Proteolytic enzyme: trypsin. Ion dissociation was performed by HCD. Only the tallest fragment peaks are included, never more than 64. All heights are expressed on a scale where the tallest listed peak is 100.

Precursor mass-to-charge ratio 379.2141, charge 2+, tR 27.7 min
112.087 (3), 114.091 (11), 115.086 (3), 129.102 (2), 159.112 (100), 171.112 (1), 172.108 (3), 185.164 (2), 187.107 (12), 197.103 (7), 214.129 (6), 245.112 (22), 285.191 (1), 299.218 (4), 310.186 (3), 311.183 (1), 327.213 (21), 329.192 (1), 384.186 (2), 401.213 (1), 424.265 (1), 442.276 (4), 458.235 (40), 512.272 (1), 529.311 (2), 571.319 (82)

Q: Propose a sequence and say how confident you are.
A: SVIGRPE
Chance of being right: 95%

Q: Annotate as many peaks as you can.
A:
- imm(R-NH3), 112.087
- a2, 159.112
- internal-IG, 171.112
- b2, 187.107
- internal-GR, 214.129
- y2, 245.112
- internal-GRP, 311.183
- internal-IGR, 327.213
- y3-NH3, 384.186
- y3, 401.213
- internal-IGRP, 424.265
- y4, 458.235
- y5, 571.319

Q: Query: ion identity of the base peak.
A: That's a2 at m/z 159.112, in other words the first 2 residues (SV), charge 1+, minus CO.

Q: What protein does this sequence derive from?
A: Large ribosomal subunit protein uL30 (rpmD, P19947), residues 11 to 17.

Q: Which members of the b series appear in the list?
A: b2.